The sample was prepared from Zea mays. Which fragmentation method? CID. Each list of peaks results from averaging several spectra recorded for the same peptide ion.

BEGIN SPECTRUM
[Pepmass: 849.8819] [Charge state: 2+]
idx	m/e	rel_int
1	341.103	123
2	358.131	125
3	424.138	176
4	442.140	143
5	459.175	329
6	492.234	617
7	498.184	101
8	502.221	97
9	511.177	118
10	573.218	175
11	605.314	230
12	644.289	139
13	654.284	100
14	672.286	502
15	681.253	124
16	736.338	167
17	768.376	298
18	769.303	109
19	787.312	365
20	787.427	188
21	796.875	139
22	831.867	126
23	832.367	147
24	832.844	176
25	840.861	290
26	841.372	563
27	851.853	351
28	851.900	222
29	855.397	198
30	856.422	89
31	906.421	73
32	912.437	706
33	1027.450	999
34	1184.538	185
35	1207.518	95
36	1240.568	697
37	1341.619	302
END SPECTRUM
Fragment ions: 1027.450 y9, 912.437 y8, 1240.568 y12, 492.234 y4, 841.372 precursor-NH3++, 672.286 b8, 787.312 b9, 459.175 b5, 1341.619 y13, 768.376 y6, 840.861 precursor-H2O++, 605.314 y5, 855.397 y7, 573.218 b7, 442.140 b5-NH3, 644.289 a8, 358.131 b4, 341.103 b4-NH3, 769.303 b9-H2O, 498.184 b6-H2O, 654.284 b8-H2O, 1207.518 b13
Best match: NGGETGGVDGSYLSETR
Conf.: 99%
PTMs: none | Calculated mass: 1697.7493 Da | Intensity explained: 75%